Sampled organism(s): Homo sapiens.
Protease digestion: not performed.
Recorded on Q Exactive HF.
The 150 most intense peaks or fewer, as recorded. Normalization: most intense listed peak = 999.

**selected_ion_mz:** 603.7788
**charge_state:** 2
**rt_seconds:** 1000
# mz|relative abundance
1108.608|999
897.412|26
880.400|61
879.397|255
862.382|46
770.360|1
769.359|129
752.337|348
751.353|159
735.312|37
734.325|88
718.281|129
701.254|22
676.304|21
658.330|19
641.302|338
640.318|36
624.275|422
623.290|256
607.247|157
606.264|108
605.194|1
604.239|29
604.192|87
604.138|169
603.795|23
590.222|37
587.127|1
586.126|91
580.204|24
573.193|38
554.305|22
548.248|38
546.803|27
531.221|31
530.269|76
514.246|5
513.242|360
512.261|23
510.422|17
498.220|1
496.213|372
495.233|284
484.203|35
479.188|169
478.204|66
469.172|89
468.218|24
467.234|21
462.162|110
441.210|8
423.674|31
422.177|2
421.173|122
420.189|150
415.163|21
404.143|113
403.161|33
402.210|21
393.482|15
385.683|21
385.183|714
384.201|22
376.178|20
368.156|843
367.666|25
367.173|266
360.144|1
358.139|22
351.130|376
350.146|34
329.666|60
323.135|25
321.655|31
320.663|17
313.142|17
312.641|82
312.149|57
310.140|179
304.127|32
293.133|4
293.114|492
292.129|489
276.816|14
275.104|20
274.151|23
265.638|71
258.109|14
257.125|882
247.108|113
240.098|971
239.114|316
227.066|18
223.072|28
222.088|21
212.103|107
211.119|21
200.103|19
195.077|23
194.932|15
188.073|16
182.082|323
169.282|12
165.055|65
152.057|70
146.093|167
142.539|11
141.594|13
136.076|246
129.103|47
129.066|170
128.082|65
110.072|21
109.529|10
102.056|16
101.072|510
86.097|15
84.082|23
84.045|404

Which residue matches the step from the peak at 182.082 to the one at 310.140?
Observed 128.058, residue mass 128.059, matched to glutamine (Q).

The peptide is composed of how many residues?
9 amino acid residues.

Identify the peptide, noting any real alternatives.
QQQQQQQQY (prob. 99%)

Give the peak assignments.
y1 at 182.082, y2 at 310.140, b2 at 257.125, b3 at 385.183, b4 at 513.242, b5 at 641.302, b6 at 769.359, b7 at 897.412, y2-H2O at 292.129, y2-NH3 at 293.114, y3-H2O at 420.189, y3-NH3 at 421.173, y4-H2O at 548.248, b2-H2O at 239.114, b2-NH3 at 240.098, b3-H2O at 367.173, b3-NH3 at 368.156, b4-H2O at 495.233, b4-NH3 at 496.213, b5-H2O at 623.290, b5-NH3 at 624.275, b6-H2O at 751.353, b6-NH3 at 752.337, a1 at 101.072, Q-NH3 immonium at 84.045, Y immonium at 136.076, y2-H2O 13C at 293.133, y3-NH3 13C at 422.177, b4 13C at 514.246, b6 13C at 770.360

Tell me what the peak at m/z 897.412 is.
The ion b7 gives the peak at m/z 897.412; it corresponds to the first 7 residues (QQQQQQQ), charge 1+.

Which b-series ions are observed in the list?
b2, b3, b4, b5, b6 and b7.

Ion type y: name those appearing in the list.
y1 and y2.